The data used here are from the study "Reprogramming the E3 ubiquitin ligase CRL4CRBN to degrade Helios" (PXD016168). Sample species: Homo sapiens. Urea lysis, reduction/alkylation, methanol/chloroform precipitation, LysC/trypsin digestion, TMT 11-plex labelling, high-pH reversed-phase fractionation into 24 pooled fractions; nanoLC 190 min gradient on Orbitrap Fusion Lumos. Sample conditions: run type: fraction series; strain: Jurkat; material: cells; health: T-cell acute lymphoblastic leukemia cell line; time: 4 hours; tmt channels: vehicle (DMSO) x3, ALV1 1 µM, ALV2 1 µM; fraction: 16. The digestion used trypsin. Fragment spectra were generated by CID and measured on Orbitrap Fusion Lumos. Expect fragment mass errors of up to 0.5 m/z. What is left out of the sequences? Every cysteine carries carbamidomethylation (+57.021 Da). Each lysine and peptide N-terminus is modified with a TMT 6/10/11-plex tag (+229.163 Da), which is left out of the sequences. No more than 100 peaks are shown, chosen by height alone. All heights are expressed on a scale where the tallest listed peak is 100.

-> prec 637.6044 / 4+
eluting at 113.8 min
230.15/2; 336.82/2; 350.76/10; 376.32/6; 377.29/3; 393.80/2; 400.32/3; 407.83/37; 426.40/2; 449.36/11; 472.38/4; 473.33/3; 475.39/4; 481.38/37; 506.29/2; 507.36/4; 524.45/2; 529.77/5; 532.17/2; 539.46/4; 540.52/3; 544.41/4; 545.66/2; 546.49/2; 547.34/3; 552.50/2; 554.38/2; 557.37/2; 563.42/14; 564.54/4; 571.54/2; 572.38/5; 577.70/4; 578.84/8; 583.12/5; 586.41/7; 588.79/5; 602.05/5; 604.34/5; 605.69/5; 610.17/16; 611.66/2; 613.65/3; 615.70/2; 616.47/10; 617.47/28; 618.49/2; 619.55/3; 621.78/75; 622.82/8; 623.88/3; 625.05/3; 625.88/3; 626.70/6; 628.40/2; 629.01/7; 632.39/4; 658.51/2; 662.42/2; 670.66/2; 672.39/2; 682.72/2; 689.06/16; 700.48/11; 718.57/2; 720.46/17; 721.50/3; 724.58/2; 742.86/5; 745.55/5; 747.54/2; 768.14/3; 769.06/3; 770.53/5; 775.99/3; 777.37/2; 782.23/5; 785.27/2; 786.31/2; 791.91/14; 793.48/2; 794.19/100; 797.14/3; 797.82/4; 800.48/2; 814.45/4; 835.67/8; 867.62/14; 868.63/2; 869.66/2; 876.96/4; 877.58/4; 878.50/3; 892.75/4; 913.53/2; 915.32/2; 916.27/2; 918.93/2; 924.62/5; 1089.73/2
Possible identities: {"AVYHNM(ox)PLIWKPGYLDR": 0.99}
Mods: oxidation on M6
Molecular formula: C114[13C]8H185N27[15N]2O28S
Monoisotopic mass: 2546.3874 Da
Share of listed intensity explained: 43%
From protein: Small ribosomal subunit protein mS27 (MRPS27, Q92552)
Residues: 242-258
Observed mass: 2546.388 Da
Order not fixed by the main ion series: A1-V2, P7-L8, I9-K11, P12-D16
Fragment ions: 350.76: b4²⁺; 400.32: b2; 407.83: b5²⁺; 481.38: b6²⁺; 563.42: b3; 564.54: b3 M+1; 610.17: b11³⁺; 689.06: y9²⁺; 700.48: b4; 720.46: y6; 721.50: y6 M+1; 791.91: b16³⁺; 794.19: y11²⁺; 814.45: b5; 867.62: y12²⁺